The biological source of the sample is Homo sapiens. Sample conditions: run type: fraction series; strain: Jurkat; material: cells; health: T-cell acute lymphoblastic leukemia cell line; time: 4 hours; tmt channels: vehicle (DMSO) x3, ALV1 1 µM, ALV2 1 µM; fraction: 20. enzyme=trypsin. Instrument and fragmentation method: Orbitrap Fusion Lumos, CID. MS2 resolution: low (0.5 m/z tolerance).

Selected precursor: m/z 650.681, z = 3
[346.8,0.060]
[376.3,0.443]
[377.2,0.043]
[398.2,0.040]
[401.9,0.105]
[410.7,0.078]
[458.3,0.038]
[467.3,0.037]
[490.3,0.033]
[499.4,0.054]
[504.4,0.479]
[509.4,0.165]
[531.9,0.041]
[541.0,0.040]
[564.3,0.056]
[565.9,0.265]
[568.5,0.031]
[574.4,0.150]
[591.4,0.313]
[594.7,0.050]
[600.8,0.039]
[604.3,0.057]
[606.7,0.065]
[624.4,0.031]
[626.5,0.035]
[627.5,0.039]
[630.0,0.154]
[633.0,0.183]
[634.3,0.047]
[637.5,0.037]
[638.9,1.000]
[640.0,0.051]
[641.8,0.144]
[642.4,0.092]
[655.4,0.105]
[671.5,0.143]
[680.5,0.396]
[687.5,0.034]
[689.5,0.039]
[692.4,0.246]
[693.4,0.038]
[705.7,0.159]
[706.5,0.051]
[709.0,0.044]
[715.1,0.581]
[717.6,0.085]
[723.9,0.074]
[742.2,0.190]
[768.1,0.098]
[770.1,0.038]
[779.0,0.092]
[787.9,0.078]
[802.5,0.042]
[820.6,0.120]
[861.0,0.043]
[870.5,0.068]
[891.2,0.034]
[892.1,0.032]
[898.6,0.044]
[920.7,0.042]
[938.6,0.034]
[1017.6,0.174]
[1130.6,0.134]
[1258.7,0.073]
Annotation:
- 346.8: y(4)++
- 376.3: y(1)
- 377.2: y(1) M+1
- 398.2: b(3)
- 499.4: b(4)
- 504.4: y(2)
- 509.4: b(9)++
- 531.9: y(7)-H2O++
- 541.0: y(7)++
- 565.9: b(10)++
- 574.4: y(3)-NH3
- 591.4: y(3)
- 630.0: b(11)++
- 655.4: b(6)
- 671.5: b(12)-H2O++
- 680.5: b(12)++
- 692.4: y(4)
- 693.4: y(4) M+1
- 715.1: b(13)-H2O++
- 717.6: y(11)-H2O++
- 723.9: b(13)++
- 768.1: y(12)-H2O++
- 779.0: b(14)-H2O++
- 787.9: b(14)++
- 802.5: y(5)-H2O
- 820.6: y(5)
- 870.5: b(8)
- 1017.6: b(9)
- 1130.6: b(10)
- 1258.7: b(11)
Peptide call: NPWTGVSQFLQTSQK[+229.1629]
Est. probability: 99%
Modifications: a TMT 6/10/11-plex tag on K15 | Molecular formula: C85[13C]4H137N22[15N]O26 | Explained intensity: 61% | Bond coverage: 10 of 14 | From protein: Ethanolamine-phosphate cytidylyltransferase (PCYT2, Q99447) | Species: Homo sapiens | Observed mass: 1949.021 Da